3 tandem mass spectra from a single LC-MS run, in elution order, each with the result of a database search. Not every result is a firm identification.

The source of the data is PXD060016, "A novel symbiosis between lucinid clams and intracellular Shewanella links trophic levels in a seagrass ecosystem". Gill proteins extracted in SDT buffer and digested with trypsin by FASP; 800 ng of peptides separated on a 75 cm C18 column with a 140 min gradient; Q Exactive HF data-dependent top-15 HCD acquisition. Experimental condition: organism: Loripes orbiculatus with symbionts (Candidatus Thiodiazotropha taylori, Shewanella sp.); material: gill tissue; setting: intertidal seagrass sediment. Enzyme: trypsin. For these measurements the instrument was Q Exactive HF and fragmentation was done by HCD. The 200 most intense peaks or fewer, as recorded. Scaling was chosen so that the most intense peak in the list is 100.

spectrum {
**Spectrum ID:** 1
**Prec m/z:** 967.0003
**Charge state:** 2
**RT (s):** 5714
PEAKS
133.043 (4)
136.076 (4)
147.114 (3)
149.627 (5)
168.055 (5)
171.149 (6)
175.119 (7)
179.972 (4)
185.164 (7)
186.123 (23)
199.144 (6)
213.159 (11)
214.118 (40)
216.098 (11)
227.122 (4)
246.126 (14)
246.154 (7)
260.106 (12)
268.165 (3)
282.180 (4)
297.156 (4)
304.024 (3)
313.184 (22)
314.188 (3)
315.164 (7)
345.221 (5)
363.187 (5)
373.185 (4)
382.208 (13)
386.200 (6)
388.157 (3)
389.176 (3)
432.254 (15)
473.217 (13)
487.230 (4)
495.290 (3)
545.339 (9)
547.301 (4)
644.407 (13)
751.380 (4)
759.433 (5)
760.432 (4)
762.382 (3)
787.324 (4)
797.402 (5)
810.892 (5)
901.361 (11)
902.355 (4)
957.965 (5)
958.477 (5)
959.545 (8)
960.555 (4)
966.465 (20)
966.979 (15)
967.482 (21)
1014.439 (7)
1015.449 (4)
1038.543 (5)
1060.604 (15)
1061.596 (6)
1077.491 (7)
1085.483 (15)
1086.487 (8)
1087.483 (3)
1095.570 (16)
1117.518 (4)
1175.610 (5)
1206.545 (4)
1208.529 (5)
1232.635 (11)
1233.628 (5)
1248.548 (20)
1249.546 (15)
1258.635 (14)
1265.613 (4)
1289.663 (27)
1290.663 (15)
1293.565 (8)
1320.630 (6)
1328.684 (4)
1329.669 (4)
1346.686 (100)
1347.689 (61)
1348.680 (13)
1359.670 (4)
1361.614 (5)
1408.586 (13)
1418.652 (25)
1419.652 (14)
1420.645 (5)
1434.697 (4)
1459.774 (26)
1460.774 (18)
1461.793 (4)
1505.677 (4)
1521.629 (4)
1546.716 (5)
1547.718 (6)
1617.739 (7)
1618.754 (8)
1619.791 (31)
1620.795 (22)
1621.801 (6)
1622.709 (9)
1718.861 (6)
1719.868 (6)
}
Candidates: {"NVVC[Carbamidomethyl]IGGGDTSIDVISVAR with an M+1 precursor": "near certain"}
Fragment ions: 133.04 immonium C(cam), 171.15 int(VV-CO), 175.12 y1, 185.16 int(VI-CO), 186.12 a2, 199.14 int(VV), 213.16 int(VI), 214.12 b2, 246.15 y2, 260.11 int(VC[Carbamidomethyl]), 313.18 b3, 314.19 b3 iso1, 345.22 y3, 432.25 y4, 473.22 b4, 545.34 y5, 644.41 y6, 759.43 y7, 760.43 y7 iso1, 957.97 p-NH3++, 959.55 y9, 960.56 y9 iso1, 1060.60 y10, 1175.61 y11, 1232.64 y12, 1233.63 y12 iso1, 1289.66 y13, 1290.66 y13 iso1, 1328.68 y14-H2O, 1329.67 y14-NH3, 1346.69 y14, 1347.69 y14 iso1, 1459.77 y15, 1460.77 y15 iso1, 1619.79 y16, 1620.80 y16 iso1, 1621.80 y16 iso2, 1718.86 y17, 1719.87 y17 iso1

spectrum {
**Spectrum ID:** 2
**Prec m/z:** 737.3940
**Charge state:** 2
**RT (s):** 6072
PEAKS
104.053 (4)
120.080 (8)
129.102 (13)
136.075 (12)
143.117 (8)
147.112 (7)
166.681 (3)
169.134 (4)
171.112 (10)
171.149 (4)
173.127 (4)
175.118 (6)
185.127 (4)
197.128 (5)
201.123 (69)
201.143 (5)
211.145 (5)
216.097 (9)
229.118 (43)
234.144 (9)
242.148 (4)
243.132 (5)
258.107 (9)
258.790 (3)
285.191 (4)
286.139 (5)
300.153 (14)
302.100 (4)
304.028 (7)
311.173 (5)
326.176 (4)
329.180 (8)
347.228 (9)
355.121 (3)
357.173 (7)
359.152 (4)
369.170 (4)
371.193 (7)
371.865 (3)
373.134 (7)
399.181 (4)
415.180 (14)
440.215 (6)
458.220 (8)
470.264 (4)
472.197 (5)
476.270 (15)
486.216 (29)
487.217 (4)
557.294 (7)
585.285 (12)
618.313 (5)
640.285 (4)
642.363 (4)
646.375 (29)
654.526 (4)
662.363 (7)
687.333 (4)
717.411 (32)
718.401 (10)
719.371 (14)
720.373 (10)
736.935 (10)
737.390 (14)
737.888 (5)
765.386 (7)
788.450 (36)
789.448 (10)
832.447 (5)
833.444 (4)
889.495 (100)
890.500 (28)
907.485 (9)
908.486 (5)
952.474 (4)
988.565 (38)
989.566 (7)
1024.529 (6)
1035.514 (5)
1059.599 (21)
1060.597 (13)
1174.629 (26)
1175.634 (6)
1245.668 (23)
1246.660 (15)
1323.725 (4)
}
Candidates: not identified

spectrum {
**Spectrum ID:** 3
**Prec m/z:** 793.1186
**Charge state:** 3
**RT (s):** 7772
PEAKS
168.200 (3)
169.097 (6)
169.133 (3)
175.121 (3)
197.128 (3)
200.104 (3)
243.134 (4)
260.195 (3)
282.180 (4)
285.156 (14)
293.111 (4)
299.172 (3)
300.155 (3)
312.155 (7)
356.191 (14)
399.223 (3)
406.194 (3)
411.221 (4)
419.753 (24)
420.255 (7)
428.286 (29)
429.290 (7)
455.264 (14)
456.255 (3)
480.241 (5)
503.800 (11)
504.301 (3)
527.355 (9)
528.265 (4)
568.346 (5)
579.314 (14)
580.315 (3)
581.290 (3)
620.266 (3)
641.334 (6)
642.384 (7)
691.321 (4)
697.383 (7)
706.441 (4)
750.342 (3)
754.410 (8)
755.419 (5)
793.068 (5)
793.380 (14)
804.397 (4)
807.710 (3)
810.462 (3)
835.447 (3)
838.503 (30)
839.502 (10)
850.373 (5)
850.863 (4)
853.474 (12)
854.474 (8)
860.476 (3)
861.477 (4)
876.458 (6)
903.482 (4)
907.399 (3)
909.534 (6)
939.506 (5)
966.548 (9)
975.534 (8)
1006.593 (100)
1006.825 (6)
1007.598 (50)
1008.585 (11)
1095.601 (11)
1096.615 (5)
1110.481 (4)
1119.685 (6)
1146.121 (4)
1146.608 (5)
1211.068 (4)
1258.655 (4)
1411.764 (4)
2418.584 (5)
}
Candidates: unknown